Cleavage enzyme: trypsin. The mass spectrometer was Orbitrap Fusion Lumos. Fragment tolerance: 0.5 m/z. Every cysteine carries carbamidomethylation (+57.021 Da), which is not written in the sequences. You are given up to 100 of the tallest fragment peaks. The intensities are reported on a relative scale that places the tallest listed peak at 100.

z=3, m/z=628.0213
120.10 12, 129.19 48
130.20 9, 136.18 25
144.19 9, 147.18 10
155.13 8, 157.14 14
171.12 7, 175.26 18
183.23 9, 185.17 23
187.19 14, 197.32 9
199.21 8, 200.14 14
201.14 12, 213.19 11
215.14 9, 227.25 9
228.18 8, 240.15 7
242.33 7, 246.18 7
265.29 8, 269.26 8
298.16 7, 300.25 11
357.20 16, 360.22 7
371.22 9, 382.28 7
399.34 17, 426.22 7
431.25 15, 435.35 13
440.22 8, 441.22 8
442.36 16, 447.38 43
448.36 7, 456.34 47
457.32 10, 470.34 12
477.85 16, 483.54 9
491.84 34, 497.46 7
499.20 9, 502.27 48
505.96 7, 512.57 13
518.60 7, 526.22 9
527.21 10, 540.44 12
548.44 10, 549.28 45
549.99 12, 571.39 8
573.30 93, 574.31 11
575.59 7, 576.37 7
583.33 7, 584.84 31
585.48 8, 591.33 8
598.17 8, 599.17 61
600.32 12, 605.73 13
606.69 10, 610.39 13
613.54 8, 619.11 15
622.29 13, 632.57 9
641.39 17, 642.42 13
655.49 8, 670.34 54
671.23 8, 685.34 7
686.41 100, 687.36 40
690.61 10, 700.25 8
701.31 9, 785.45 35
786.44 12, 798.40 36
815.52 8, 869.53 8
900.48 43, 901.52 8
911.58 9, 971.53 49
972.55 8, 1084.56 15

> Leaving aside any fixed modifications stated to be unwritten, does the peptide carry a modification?
No modification to report.

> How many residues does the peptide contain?
Its length is 18 residues.

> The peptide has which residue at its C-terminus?
Arginine, i.e. R.

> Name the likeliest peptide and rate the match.
  RAELEAKLADVLAAANAR [0.99]

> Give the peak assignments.
686.41: y7, 573.30: y6, 599.17: b11++ or b5, 670.34: b6, 971.53: y10, 502.27: y5, 129.19: a1, 456.34: b8++, 549.28: b10++, 900.48: y9, 687.36: y7 isotope, 798.40: b7, 785.45: y8, 491.84: b9++, 357.20: b3, 431.25: y4, 1084.56: y11, 157.14: y1-H2O, 200.14: a2, 622.29: precursor-H2O+++, 786.44: y8 isotope, 470.34: b4, 574.31: y6 isotope, 300.25: b5++, 911.58: b8, 655.49: b12++, 901.52: y9 isotope, 972.55: y10 isotope, 671.23: b6 isotope, 246.18: y2, 360.22: y3